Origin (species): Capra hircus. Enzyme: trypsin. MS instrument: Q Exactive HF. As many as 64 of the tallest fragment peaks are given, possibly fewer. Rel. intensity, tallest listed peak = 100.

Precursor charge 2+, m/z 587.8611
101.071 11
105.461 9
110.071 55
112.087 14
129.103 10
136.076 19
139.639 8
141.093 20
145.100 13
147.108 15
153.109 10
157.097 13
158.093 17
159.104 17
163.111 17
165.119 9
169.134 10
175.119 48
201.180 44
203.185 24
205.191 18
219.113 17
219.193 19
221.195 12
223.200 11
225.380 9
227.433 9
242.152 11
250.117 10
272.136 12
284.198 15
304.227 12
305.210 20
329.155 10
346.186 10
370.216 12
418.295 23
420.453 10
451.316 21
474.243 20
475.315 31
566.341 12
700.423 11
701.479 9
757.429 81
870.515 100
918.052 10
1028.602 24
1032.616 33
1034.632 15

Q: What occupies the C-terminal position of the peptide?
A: Arginine [R].

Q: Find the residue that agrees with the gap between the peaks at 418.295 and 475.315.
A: Difference 57.020, in line with glycine (G) (residue mass 57.021).

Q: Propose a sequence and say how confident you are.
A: [iTRAQ8plex]-IGLIQGNR (95%)

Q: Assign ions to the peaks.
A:
- 175.119: y1
- 346.186: y3
- 474.243: y4
- 700.423: y6
- 757.429: y7
- 418.295: b1
- 475.315: b2
- 701.479: b4
- 158.093: y1-NH3
- 272.136: y2-NH3
- 329.155: y3-NH3
- 284.198: internal GLI
- 101.071: immonium Q
- 112.087: immonium R-NH3
- 305.210: intact tag

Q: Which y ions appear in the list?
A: y1, y3, y4, y6 and y7.

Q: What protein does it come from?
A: ATP-dependent 6-phosphofructokinase (A0A8C2QQG3), residues 496 to 503 (not unique: other genes encoding it, 8).

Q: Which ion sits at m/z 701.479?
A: m/z 701.479 is labelled b4, which refers to the first 4 residues (IGLI), charge 1+.

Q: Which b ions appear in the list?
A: b1, b2 and b4.